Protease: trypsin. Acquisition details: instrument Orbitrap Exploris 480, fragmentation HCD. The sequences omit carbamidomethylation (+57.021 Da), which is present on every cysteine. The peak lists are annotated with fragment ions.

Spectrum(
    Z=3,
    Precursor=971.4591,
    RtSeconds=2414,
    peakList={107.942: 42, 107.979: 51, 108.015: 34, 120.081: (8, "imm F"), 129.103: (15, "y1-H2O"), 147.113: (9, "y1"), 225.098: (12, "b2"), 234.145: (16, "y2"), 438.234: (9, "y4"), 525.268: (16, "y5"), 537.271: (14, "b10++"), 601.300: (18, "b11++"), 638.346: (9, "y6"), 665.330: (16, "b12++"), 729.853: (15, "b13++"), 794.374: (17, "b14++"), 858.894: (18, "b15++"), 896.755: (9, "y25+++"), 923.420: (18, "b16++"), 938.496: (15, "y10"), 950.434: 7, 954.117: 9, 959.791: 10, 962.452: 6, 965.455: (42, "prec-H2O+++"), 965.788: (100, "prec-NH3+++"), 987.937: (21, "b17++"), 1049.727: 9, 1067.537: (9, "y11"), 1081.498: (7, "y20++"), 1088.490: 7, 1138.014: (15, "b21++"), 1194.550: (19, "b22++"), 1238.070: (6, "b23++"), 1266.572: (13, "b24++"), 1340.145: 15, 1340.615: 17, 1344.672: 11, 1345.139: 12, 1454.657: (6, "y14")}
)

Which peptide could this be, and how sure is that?
1) SHGGRKQGQHQQEEEEEGGSVLSGFSK	secure